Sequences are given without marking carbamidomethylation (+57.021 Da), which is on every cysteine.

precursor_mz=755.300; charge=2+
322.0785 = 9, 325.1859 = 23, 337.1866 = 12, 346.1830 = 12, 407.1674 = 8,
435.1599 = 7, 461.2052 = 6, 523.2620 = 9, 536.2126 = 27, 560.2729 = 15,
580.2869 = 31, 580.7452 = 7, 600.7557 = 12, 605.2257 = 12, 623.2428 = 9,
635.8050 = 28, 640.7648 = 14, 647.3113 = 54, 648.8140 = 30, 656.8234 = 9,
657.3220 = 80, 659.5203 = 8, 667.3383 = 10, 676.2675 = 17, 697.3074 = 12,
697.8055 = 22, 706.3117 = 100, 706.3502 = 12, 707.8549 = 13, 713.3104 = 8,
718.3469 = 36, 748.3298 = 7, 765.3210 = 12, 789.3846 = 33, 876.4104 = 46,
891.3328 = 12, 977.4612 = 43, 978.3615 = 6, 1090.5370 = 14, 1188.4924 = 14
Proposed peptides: {"T(+79.97)AS(+79.97)LTSAASVDGNR": "confident"}
Mods: phosphorylation on T1 and phosphorylation on S3
Theoretical neutral mass: 1508.5909 Da
Cleavages seen: 9 of 13
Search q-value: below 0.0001
Protein match: Protein NDRG2 (NDRG2, Q9UN36)
Residues: 330-343
Taxon: Homo sapiens
Measured neutral mass: 1508.585 Da
Residues the ladder does not order: T1-S3, G12-R14
Matched peaks: b3-H3PO4+ 322.08, y3+ 346.18, b4-H3PO4+ 435.16, y4+ 461.21, b5-H3PO4+ 536.21, y5+ 560.27, y12-H3PO4++ 580.29, b6-H3PO4+ 623.24, y6+ 647.31, precursor-H3PO4++ 706.31, y7+ 718.35, b8-H3PO4+ 765.32, y8+ 789.38, y9+ 876.41, y10+ 977.46, y11+ 1090.54

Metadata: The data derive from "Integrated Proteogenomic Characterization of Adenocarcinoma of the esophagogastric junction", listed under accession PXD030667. Organism: Homo sapiens. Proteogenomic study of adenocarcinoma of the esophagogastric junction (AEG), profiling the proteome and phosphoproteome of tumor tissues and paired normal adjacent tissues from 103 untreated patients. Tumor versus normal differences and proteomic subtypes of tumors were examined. Proteolysis: trypsin. The peptides were measured on autoflex.